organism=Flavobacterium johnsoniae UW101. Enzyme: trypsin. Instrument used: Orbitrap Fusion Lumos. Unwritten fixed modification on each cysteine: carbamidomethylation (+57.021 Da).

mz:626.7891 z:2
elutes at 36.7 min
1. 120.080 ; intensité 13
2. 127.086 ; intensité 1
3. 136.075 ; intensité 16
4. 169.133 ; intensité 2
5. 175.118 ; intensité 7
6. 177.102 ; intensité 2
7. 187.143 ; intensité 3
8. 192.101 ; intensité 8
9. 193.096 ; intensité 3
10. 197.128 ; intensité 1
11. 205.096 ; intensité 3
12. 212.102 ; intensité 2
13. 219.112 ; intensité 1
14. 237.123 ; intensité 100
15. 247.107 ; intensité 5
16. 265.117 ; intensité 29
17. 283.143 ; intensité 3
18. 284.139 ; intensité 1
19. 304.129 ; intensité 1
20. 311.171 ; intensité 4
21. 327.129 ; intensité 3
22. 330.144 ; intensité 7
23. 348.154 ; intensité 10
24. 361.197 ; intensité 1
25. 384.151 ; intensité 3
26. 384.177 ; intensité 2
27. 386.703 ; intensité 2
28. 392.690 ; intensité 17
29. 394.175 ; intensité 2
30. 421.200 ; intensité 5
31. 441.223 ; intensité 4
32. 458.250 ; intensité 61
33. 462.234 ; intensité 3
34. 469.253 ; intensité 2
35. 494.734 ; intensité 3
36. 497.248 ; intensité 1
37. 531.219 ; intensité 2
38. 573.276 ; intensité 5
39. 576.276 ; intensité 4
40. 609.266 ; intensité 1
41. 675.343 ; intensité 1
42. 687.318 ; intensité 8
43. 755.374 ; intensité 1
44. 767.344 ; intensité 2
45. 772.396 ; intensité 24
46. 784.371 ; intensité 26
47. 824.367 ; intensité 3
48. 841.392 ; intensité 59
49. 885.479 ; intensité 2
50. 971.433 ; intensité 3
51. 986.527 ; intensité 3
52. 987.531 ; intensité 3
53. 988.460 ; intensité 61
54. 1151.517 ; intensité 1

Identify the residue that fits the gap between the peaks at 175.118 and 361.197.
The gap equals 186.079 and corresponds to tryptophan (W), which has a residue mass of 186.079.

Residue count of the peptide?
It has 10 residues.

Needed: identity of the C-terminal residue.
The residue is arginine (R).

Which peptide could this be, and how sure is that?
TYFGPNDPWR
Assignment confidence: almost certain

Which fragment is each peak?
237.12	a2
988.46	y8
458.25	y3
841.39	y7
265.12	b2
784.37	y6
392.69	y6^2
136.08	imm Y
120.08	imm F
687.32	y5
175.12	y1
573.28	y4
247.11	b2-H2O
421.20	y7^2
441.22	y3-NH3
327.13	int. PND
384.15	int. GPND
824.37	y7-NH3
205.10	int. FG
971.43	y8-NH3
494.73	y8^2
212.10	int. PN
394.18	b3-H2O
384.18	y6-NH3^2
177.10	int. FG-CO
767.34	y6-NH3
1151.52	y9
361.20	y2
284.14	int. PW
Likely interfering peptide: YTTIPVNWEK (2+, m/z 625.82): y3 462.23, y4 576.28, y5 675.34, y6 772.40, y7 885.48, y8 986.53